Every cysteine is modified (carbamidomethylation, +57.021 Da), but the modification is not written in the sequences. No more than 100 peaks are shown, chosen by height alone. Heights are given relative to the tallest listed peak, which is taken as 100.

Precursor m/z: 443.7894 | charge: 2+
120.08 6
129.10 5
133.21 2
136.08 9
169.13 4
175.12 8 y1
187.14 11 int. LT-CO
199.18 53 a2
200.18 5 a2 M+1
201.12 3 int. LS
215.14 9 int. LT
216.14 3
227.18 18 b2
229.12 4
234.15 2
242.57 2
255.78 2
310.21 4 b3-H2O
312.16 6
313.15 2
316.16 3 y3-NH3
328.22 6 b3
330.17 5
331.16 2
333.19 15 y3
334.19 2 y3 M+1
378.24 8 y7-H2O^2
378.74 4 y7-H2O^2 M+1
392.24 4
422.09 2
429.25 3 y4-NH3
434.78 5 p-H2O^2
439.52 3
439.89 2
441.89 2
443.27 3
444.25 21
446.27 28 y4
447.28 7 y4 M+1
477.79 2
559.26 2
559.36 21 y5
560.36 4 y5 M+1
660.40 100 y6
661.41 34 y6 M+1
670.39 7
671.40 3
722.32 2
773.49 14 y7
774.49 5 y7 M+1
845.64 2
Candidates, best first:
#1 LLTLLSAR: near certain
Mods: none | Chemical formula: C40H75N11O11 | Theoretical neutral mass: 885.5648 Da | Precursor mass error: -0.6 ppm | Bond coverage: 6 of 7 | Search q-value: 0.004 | Protein: Insulin receptor substrate 4 (IRS4, O14654) | Termini: one end was not made by the enzyme | Stretches of unproven order: S6-A7

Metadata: Sampled organism(s): Homo sapiens. The study asks how the deubiquitinase JOSD2 promotes non-small cell lung cancer growth, and it identifies LKB1 as a substrate whose kinase activity JOSD2 suppresses. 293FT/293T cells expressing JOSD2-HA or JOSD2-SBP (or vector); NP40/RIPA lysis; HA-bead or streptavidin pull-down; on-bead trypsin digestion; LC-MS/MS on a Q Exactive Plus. Sample details: material: cell lysate affinity pull-down. Digestion: trypsin. The measurements used Q Exactive Plus as the mass spectrometer and HCD for fragmentation.